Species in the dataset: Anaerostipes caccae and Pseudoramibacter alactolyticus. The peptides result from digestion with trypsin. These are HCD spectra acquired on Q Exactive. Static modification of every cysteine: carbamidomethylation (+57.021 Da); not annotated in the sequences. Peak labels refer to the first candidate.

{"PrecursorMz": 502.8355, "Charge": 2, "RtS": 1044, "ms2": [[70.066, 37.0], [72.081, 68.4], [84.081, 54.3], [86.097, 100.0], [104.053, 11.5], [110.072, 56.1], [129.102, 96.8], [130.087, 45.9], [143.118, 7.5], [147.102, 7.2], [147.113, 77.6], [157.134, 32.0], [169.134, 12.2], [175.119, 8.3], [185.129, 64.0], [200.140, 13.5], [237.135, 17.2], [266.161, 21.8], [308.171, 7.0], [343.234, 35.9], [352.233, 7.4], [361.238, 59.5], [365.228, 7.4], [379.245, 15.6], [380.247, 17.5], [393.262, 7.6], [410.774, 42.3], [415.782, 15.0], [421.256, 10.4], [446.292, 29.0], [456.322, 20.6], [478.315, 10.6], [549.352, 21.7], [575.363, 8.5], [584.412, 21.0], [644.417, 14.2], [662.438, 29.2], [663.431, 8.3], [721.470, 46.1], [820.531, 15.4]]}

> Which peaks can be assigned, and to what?
86.10 Imm-L/I
129.10 y1-H2O+
147.11 y1+
72.08 Imm-V
185.13 b2+
361.24 y6++
110.07 Imm-H
84.08 Imm-K-NH3
721.47 y6+
130.09 y1-NH3+
410.77 y7++
70.07 Imm-P
343.23 y3+
157.13 a2+
662.44 b6+
446.29 y8++
266.16 int HK
549.35 b5+
584.41 y5+
456.32 y4+
380.25 b7++
237.14 int VH
379.25 int HKL
820.53 y7+
644.42 b6-H2O+
478.32 int VHKL
421.26 b4+
393.26 a4+
365.23 int VHK
308.17 int AVH

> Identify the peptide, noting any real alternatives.
LAVHKLPVK - 0.99

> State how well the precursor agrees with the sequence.
m/z calculated: 502.8344. Resulting error: +2.2 ppm.

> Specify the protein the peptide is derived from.
Large ribosomal subunit protein uL16 (rplP, B0MGU4, Anaerostipes caccae), residues 120 to 128.